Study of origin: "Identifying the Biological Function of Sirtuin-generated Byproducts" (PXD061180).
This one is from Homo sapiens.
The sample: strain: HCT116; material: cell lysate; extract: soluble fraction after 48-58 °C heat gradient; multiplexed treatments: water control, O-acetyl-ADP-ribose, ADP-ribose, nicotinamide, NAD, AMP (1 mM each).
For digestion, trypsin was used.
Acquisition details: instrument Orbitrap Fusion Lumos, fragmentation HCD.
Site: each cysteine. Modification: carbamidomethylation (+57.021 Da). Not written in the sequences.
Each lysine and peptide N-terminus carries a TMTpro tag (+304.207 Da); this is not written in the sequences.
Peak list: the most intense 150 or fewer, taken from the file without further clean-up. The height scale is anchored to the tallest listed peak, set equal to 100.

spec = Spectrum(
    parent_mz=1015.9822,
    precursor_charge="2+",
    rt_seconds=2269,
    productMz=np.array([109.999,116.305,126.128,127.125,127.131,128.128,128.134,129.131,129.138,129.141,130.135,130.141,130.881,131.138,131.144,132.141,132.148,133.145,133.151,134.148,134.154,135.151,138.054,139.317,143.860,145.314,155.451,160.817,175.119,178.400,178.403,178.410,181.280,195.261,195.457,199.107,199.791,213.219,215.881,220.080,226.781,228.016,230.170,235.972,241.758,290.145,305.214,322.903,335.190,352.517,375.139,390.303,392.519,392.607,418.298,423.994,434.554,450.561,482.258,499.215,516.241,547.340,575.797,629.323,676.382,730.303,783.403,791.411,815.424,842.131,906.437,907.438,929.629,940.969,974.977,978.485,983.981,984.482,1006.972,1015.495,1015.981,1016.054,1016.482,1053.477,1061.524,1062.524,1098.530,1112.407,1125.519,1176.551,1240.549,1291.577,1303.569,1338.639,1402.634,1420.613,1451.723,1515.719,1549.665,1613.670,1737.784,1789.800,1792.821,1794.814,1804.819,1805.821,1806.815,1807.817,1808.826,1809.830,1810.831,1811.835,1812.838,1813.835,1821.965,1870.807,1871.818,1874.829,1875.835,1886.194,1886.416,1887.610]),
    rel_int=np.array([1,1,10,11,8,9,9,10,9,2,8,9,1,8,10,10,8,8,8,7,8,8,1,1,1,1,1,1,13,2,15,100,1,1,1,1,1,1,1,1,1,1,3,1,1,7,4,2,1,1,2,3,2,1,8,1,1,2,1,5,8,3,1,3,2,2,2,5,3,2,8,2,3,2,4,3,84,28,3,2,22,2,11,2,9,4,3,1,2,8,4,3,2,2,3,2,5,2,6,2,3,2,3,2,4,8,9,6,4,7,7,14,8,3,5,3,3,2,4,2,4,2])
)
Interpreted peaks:
ion	m/z
y1	175.119
y2	290.145
y4	516.241
y5	629.323
y7	815.424
y8	978.485
y9	1125.519
y10	1240.549
y13	1613.670
b1	418.298
b2	547.340
b3	676.382
b4	791.411
b5	906.437
b6	1053.477
b8	1303.569
b9	1402.634
b10	1515.719
y4-NH3	499.215
y9-CH4SO	1061.524
y10-CH4SO	1176.551
y11-CH4SO	1291.577
y12-CH4SO	1420.613
y13-CH4SO	1549.665
b9-CH4SO	1338.639
b10-CH4SO	1451.723
a1	390.303
precursor-CH4SO^2	983.981
precursor-H2O^2	1006.972
precursor^2	1015.981
tag ion	305.214
tag reporter	126.128
tag reporter	127.125
tag reporter	127.131
tag reporter	128.128
tag reporter	128.134
tag reporter	129.131
tag reporter	129.138
tag reporter	129.141
tag reporter	130.135
tag reporter	130.141
tag reporter	131.138
tag reporter	131.144
tag reporter	132.141
tag reporter	132.148
tag reporter	133.145
tag reporter	133.151
tag reporter	134.148
tag reporter	134.154
tag reporter	135.151
b5 M+1	907.438
precursor-CH4SO^2 M+1	984.482
precursor^2 M+1	1016.482
y9-CH4SO M+1	1062.524
Plausible peptides: {"LEEDDM[+15.9949]YSVLPEDR": "99%"}
Modified residues: oxidation on M6 | Formula: C80[13C]7H136N18[15N]2O33S | Explained intensity: 61% | Bonds covered: 12 of 13 | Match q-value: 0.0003 | Protein: ATP-binding cassette sub-family C member 4 (ABCC4, O15439) | Position in protein: 39-52 | Organism: Homo sapiens | Observed mass: 2029.950 Da | Residues the ladder does not order: P11-E12